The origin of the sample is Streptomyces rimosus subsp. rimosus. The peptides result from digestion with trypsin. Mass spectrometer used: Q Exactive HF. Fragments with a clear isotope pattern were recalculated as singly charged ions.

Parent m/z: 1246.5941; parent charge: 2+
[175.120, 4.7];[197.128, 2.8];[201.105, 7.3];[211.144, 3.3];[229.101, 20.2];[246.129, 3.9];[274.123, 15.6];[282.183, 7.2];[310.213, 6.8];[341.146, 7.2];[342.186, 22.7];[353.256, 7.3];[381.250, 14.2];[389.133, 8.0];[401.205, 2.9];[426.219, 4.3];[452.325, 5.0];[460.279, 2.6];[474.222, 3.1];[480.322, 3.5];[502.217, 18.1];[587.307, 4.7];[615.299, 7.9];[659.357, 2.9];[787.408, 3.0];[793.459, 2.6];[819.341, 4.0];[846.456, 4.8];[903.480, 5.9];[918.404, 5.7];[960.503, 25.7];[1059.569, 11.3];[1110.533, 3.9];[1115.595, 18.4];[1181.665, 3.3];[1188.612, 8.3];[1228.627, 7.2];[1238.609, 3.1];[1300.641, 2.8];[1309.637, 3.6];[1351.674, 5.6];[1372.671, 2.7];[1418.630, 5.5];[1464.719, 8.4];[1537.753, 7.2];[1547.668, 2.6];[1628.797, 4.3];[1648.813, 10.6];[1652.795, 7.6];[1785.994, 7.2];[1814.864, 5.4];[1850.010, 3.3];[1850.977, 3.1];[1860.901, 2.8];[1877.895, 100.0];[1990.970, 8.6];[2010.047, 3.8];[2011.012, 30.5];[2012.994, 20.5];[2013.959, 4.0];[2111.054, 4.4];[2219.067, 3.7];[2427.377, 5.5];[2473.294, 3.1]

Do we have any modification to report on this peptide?
Yes. Modification entry: carbamidomethylation on C2.

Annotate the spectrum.
460.279 [y4+]; 846.456 [y8+]; 903.480 [y9+]; 960.503 [y10+]; 1059.569 [y11+]; 1188.612 [y12+]; 1351.674 [y13+]; 1537.753 [y14+]; 1652.795 [y15+]; 1877.895 [y18+]; 1990.970 [y19+]; 2219.067 [y21+]; 274.123 [b2+]; 502.217 [b4+]; 615.299 [b5+]; 246.129 [a2+]; 474.222 [a4+]; 587.307 [a5+]; 201.105 [int PM-CO]; 211.144 [int LP]; 229.101 [int PM]; 341.146 [int PGAD]; 342.186 [int PML]; 389.133 [int C[Carbamidomethyl]PM]

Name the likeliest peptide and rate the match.
LC[Carbamidomethyl]PMLPGADWYEVGGGTLDEAIK (confidence 0.99)

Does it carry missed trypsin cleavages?
Count: 0.